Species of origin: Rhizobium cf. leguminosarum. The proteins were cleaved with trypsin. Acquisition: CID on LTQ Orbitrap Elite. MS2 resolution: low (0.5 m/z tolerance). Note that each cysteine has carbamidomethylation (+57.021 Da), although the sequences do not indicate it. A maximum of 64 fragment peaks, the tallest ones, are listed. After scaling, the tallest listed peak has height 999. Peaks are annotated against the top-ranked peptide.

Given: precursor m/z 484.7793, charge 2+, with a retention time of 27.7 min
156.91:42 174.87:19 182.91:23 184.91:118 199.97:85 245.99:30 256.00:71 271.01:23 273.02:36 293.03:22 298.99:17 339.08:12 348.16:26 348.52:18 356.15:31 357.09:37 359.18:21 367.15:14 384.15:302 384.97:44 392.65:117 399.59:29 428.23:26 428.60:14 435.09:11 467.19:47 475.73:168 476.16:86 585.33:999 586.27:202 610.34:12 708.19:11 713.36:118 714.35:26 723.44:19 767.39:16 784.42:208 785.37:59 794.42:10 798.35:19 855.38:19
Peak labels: 245.99 y2 +AR, 359.18 y3 +L, 585.33 y5 +PE, 293.03 y5²⁺, 713.36 y6 +Q, 357.09 y6²⁺, 784.42 y7 +A, 392.65 y7²⁺, 428.23 y8²⁺ +A, 184.91 b2 +LA, 256.00 b3 +A, 384.15 b4 +Q, 794.42 b8, 348.16 y6-H2O²⁺, 356.15 a4, 475.73 prec-H2O²⁺, 384.97 b4 13C, 586.27 y5 13C, 714.35 y6 13C, 785.37 y7 13C
Leading candidate: LAAQPELAR [confident]
Formula: C42H73N13O13 | Calculated monoisotopic mass: 967.5451 Da | Precursor error: -1.1 ppm | Share of listed intensity explained: 82% | Peptide ends: one end was not made by the enzyme